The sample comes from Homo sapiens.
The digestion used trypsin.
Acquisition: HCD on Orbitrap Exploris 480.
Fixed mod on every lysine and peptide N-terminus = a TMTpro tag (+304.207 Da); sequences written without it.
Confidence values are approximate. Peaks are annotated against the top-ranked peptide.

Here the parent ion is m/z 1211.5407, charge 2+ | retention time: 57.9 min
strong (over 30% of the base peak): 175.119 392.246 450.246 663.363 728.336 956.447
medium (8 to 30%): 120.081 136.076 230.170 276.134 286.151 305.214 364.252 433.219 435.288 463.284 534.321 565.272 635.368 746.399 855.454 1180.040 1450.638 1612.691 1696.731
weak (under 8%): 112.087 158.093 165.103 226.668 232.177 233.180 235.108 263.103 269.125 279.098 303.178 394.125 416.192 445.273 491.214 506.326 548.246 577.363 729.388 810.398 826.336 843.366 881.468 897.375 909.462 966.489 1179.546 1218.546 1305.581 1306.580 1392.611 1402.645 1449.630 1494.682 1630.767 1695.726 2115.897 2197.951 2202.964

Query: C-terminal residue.
R (arginine).

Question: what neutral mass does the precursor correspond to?
2421.067 Da, where the mass equals 2 times (m/z − 1.00728).

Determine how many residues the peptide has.
18 residues in total.

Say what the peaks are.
[(112.087, "immonium R-NH3"), (120.081, "immonium F"), (136.076, "immonium Y"), (158.093, "y1-NH3+"), (175.119, "y1+"), (235.108, "int SF"), (263.103, "int FD"), (276.134, "int FQ"), (279.098, "int DY"), (286.151, "y2-NH3+"), (303.178, "y2+"), (305.214, "tag ion"), (364.252, "a1+"), (392.246, "b1+"), (394.125, "int DYD"), (433.219, "y3-NH3+"), (435.288, "a2+"), (445.273, "b2-H2O+"), (450.246, "y3+"), (463.284, "b2+"), (491.214, "int FDLD"), (506.326, "a3+"), (534.321, "b3+"), (548.246, "y4-NH3+"), (565.272, "y4+"), (635.368, "a4+"), (663.363, "b4+"), (728.336, "y5+"), (746.399, "b5-CH4SO+"), (810.398, "b5+"), (826.336, "y6-NH3+"), (843.366, "y6+"), (909.462, "b6-CH4SO+"), (956.447, "y7+"), (966.489, "b7-CH4SO+"), (1179.546, "p-CH4SO++"), (1180.040, "p-CH4SO++ iso1"), (1218.546, "y9+"), (1305.581, "y10+"), (1306.580, "y10+ iso1"), (1392.611, "y11+"), (1402.645, "b11-CH4SO+"), (1449.630, "y12+"), (1450.638, "y12+ iso1"), (1612.691, "y13+"), (1695.726, "y14-CH4SO+"), (1696.731, "y14-CH4SO+ iso1")]

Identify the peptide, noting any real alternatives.
  SAAEM(ox)YGSSFDLDYDFQR | 0.99

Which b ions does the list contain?
b1, b2, b3, b4 and b5.

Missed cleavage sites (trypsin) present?
None.